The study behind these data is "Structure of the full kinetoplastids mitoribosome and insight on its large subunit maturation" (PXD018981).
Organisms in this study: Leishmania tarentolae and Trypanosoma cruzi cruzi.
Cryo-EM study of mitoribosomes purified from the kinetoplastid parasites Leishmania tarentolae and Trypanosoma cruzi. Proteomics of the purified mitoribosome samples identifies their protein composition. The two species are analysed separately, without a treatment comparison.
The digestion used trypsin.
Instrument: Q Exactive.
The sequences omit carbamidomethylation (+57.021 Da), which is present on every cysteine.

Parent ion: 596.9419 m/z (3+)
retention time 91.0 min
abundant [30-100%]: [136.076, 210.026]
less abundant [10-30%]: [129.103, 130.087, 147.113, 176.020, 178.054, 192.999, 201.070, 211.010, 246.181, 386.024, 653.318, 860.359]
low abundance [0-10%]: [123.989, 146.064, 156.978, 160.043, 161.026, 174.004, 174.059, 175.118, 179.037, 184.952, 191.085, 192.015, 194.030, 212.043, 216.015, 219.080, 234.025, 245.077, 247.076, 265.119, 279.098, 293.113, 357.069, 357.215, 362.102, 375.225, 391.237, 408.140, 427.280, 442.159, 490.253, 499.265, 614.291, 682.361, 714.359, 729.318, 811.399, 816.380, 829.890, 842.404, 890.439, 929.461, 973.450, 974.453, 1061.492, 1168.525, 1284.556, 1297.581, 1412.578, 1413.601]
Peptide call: MDDVRAGDIYYDEVK
Confidence: 0.99
Modifications: none; Theoretical neutral mass: 1787.8036 Da; Mass error: +0.1 ppm; Intensity explained: 41%; Bond coverage: 9 of 14; Protein match: Pentacotripeptide-repeat region of PRORP domain-containing protein (LtaPh_2904451, A0A640KL19); Protein positions: 462-476; Taxon: Leishmania tarentolae; Residues the ladder does not order: M1-D2, V4-D8
Peak assignments: 147.113 = y1, 246.181 = y2, 375.225 = y3, 490.253 = y4, 653.318 = y5, 816.380 = y6, 929.461 = y7, 714.359 = y12^2+, 247.076 = b2, 362.102 = b3, 860.359 = b8, 973.450 = b9, 129.103 = y1-H2O, 130.087 = y1-NH3, 357.215 = y3-H2O, 219.080 = a2, 408.140 = int. YDE, 442.159 = int. YYD, 136.076 = immonium Y, 974.453 = b9 iso1